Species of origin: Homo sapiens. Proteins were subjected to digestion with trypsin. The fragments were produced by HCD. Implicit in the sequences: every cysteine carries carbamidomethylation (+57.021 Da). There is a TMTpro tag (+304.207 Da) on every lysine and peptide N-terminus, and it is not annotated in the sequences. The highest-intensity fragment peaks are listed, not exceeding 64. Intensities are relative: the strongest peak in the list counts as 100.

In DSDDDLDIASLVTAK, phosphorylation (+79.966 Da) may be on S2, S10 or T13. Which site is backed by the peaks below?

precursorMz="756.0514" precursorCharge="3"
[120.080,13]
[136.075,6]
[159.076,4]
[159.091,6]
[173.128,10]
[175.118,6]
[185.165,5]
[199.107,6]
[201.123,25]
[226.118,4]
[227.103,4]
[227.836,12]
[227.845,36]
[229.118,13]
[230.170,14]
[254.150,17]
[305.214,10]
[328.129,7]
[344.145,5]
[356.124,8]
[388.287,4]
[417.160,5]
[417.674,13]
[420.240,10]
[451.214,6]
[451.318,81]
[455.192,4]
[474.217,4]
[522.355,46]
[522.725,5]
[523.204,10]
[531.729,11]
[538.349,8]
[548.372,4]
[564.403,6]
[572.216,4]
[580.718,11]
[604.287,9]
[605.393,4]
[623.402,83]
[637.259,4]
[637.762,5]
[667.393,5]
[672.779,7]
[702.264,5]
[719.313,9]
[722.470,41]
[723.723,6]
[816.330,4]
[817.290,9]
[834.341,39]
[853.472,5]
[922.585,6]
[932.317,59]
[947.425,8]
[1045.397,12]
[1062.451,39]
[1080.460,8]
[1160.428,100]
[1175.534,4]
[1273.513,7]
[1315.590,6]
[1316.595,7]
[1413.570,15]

The answer is S2, corresponding to DS[+79.9663]DDDLDIASLVTAK. Compatible with b5 at 932.317, b6 at 1045.397 and b7 at 1160.428: S2. Not compatible: S10. The ions y3 at 623.402, b5 at 932.317 and b7 at 1160.428 fit S2 and not T13.

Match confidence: confident
Peak annotations:
- 159.076: internal AS
- 173.128: internal SL-CO
- 201.123: internal SL
- 229.118: internal DL
- 305.214: whole tag
- 344.145: internal DDL
- 420.240: b1
- 451.318: y1
- 522.355: y2
- 604.287: b3-H3PO4
- 605.393: y3-H2O
- 623.402: y3
- 702.264: b3
- 719.313: b4-H3PO4
- 722.470: y4
- 817.290: b4
- 834.341: b5-H3PO4
- 922.585: y6
- 932.317: b5
- 947.425: b6-H3PO4
- 1045.397: b6
- 1062.451: b7-H3PO4
- 1160.428: b7
- 1175.534: b8-H3PO4
- 1273.513: b8
- 1413.570: b10-H2O